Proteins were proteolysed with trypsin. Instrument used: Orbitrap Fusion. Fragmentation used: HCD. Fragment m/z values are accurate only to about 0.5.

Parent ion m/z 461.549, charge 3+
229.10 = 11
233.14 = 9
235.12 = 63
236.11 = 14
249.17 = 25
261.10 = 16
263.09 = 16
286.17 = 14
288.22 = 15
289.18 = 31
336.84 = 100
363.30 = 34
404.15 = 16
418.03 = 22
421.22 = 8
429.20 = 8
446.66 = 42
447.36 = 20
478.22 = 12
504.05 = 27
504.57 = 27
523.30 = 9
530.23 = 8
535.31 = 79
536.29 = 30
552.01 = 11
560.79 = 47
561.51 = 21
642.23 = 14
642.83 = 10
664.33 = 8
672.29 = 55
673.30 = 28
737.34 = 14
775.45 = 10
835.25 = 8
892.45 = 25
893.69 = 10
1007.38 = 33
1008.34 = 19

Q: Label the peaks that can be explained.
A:
y3 +TSR 363.30
y4 +D 478.22
y5 +G 535.31
y6 +H 672.29
y6^2+ 336.84
y7 +Y 835.25
y8 +G 892.45
y8^2+ 446.66
y9 +D 1007.38
y9^2+ 504.57
y10^2+ +L 560.79
y11^2+ +Y 642.23
b2 +VY 263.09
b10^2+ 561.51
b5-H2O 530.23
a2 235.12
y5 isotope 536.29
y6 isotope 673.30
y9 isotope 1008.34

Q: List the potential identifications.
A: VYLDGYHGDTSR (99%)

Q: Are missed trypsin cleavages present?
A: No.

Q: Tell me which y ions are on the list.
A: y3, y4, y5, y6, y7, y8, y9, y10 and y11.

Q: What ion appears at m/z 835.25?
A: m/z 835.25 is labelled y7, which refers to the last 7 residues (YHGDTSR), charge 1+.